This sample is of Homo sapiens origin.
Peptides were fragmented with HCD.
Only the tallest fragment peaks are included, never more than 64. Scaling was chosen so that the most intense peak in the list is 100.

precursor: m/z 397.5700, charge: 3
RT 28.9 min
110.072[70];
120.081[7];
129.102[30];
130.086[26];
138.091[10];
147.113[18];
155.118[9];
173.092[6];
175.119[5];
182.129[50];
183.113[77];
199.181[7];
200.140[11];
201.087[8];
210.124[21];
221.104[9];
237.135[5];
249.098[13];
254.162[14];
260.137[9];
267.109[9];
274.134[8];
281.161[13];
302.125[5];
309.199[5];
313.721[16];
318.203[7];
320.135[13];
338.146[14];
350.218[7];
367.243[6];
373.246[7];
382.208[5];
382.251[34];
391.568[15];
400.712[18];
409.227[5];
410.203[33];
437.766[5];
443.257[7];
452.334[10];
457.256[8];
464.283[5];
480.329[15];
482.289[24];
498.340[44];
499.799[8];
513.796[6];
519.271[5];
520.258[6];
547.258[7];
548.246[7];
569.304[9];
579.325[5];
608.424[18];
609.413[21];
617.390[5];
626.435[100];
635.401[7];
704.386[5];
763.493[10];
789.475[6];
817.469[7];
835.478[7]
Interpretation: QVAEHPRLLK
Reliability: 90%
Calculated monoisotopic mass: 1189.6931 Da
Mass error: -4.2 ppm
Taxon: Homo sapiens
Stretches of unproven order: Q1-V2, A3-E4, P6-L9
Interpreted peaks: 110.072 [Imm-H], 129.102 [y1-H2O], 130.086 [y1-NH3], 147.113 [y1], 173.092 [AE-CO internal], 200.140 [a2], 201.087 [AE internal], 210.124 [b2-H2O], 249.098 [EH-H2O internal], 254.162 [PR internal], 267.109 [EH internal], 274.134 [b5-H2O++], 281.161 [b3-H2O], 313.721 [y5++], 320.135 [AEH-H2O internal], 338.146 [AEH internal], 367.243 [PRL internal], 382.251 [y6++], 391.568 [parent-H2O+++], 400.712 [b7-H2O++], 410.203 [b4-H2O], 437.766 [y7-H2O++], 457.256 [b8-H2O++], 480.329 [PRLL internal], 482.289 [y8++], 513.796 [b9-H2O++], 547.258 [b5-H2O], 548.246 [b5-NH3], 609.413 [y5-NH3], 626.435 [y5], 763.493 [y6]